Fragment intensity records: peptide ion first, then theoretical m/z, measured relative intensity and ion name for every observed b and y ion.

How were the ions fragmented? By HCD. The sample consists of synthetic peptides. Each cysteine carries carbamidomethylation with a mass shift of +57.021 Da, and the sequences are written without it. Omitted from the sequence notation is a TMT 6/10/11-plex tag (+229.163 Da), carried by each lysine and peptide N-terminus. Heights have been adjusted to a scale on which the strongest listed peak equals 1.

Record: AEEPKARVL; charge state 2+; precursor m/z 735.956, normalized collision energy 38
  231.170 ... 0.06 y2
  301.207 ... 0.37 b1
  387.271 ... 0.09 y3
  430.250 ... 0.55 b2
  456.813 ... 0.41 y6++
  458.309 ... 0.08 y4
  507.305 ... 0.08 b5++
  521.335 ... 0.21 y7++
  542.824 ... 0.05 b6++
  559.292 ... 0.67 b3
  620.874 ... 0.67 b7++
  670.409 ... 0.17 b8++
  912.619 ... 1.00 y6
  1013.603 ... 0.04 b5
  1041.662 ... 0.32 y7
  1170.704 ... 0.25 y8

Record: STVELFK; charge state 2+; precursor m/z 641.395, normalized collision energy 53
  317.202 ... 0.89 b1
  376.276 ... 0.44 y1
  418.250 ... 1.00 b2
  517.318 ... 0.45 b3
  523.344 ... 0.23 y2
  636.428 ... 0.08 y3
  646.361 ... 0.62 b4
  759.445 ... 0.06 b5
  765.471 ... 0.03 y4

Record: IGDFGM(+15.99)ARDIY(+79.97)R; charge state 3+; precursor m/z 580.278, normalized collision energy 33
  175.119 ... 0.16 y1
  343.254 ... 0.08 b1
  400.276 ... 0.02 b2
  401.684 ... 0.05 y5++
  418.149 ... 0.05 y2
  437.203 ... 0.12 y6++
  515.303 ... 1.00 b3
  531.233 ... 0.20 y3
  539.231 ... 0.02 y8++
  547.287 ... 0.07 b8++
  604.800 ... 0.18 b9++
  612.765 ... 0.73 y9++
  646.260 ... 0.17 y4
  661.342 ... 0.11 b10++
  662.371 ... 0.07 b4
  698.789 ... 0.06 y11++
  719.393 ... 0.21 b5
  782.857 ... 0.11 b11++
  866.428 ... 0.03 b6

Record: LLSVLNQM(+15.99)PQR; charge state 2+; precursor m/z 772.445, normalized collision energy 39
  175.119 ... 0.46 y1
  303.178 ... 0.02 y2
  343.254 ... 1.00 b1
  400.230 ... 0.40 y3
  456.338 ... 0.48 b2
  543.370 ... 0.50 b3
  547.266 ... 0.02 y4
  642.439 ... 0.48 b4
  755.523 ... 0.37 b5
  789.367 ... 0.03 y6
  869.566 ... 0.25 b6
  902.451 ... 0.02 y7
  997.624 ... 0.17 b7
  1088.552 ... 0.03 y9
  1201.636 ... 0.03 y10

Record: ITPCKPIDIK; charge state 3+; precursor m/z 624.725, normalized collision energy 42
  343.254 ... 0.82 b1
  376.276 ... 0.52 y1
  444.302 ... 0.61 b2
  489.360 ... 1.00 y2
  529.825 ... 0.26 b5++
  586.394 ... 0.05 y6++
  604.387 ... 0.34 y3
  634.894 ... 0.06 b7++
  666.410 ... 0.06 y7++
  692.407 ... 0.45 b8++
  701.385 ... 0.10 b4
  714.936 ... 0.51 y8++
  717.471 ... 0.08 y4
  748.949 ... 0.03 b9++
  765.460 ... 0.21 y9++
  814.524 ... 0.74 y5
  1171.781 ... 0.03 y6

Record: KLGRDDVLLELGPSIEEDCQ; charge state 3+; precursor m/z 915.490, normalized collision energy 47
  147.076 ... 0.30 y1
  294.218 ... 0.02 b1++
  307.107 ... 0.17 y2
  350.760 ... 0.02 b2++
  379.270 ... 0.02 b3++
  422.134 ... 0.01 y3
  457.321 ... 0.07 b4++
  514.834 ... 0.16 b5++
  572.348 ... 1.00 b6++
  587.428 ... 0.13 b1
  621.882 ... 0.26 b7++
  678.424 ... 0.34 b8++
  700.512 ... 0.03 b2
  734.966 ... 0.25 b9++
  757.534 ... 0.02 b3
  799.488 ... 0.36 b10++
  856.030 ... 0.05 b11++
  884.540 ... 0.09 b12++
  1028.662 ... 0.02 b5
  1143.689 ... 0.06 b6
  1355.841 ... 0.02 b8

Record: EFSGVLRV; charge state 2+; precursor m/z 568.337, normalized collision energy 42
  118.086 ... 0.05 y1
  274.187 ... 0.07 y2
  359.213 ... 0.40 b1
  387.271 ... 0.06 y3
  486.340 ... 0.02 y4
  506.281 ... 0.15 b2
  509.798 ... 0.21 b7++
  543.361 ... 0.06 y5
  593.313 ... 0.16 b3
  630.393 ... 0.11 y6
  650.335 ... 1.00 b4
  749.403 ... 0.82 b5
  777.462 ... 0.26 y7
  862.487 ... 0.22 b6

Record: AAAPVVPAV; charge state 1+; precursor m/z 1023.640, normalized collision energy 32
  286.176 ... 0.24 y3
  301.207 ... 0.12 b1
  372.244 ... 0.38 b2
  385.245 ... 0.05 y4
  443.282 ... 1.00 b3
  540.334 ... 0.13 b4
  581.366 ... 0.04 y6
  639.403 ... 0.86 b5
  738.471 ... 0.79 b6
  906.561 ... 0.02 b8

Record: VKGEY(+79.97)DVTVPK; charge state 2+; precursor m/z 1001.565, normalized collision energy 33
  329.239 ... 0.04 b1
  376.276 ... 0.06 y1
  473.328 ... 1.00 y2
  572.397 ... 0.06 y3
  615.812 ... 0.02 b6++
  665.346 ... 0.03 b7++
  673.445 ... 0.04 y4
  686.497 ... 0.13 b2
  715.870 ... 0.05 b8++
  743.518 ... 0.03 b3
  765.404 ... 0.04 b9++
  772.513 ... 0.11 y5
  837.449 ... 0.09 y10++
  872.561 ... 0.03 b4
  1115.590 ... 0.02 b5
  1130.570 ... 0.03 y7
  1230.617 ... 0.09 b6
  1316.634 ... 0.04 y9
  1430.733 ... 0.04 b8
  1529.802 ... 0.21 b9

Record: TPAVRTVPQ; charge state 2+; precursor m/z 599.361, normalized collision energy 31
  147.076 ... 0.04 y1
  244.129 ... 0.45 y2
  331.218 ... 0.49 b1
  343.198 ... 0.01 y3
  377.742 ... 0.09 b5++
  428.271 ... 0.09 b2
  477.800 ... 0.19 b7++
  499.308 ... 0.05 b3
  526.327 ... 0.09 b8++
  598.376 ... 0.07 b4
  600.346 ... 0.05 y5
  699.415 ... 0.02 y6
  770.452 ... 0.02 y7
  855.525 ... 0.01 b6
  867.505 ... 1.00 y8
  954.593 ... 0.10 b7

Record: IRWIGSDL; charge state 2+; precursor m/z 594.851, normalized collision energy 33
  132.102 ... 0.03 y1
  247.129 ... 0.07 y2
  334.161 ... 0.01 y3
  391.182 ... 0.02 y4
  399.763 ... 0.04 b4++
  428.274 ... 0.02 b5++
  471.790 ... 0.03 b6++
  499.355 ... 0.03 b2
  529.303 ... 1.00 b7++
  846.447 ... 0.02 y7
  1057.599 ... 0.01 b7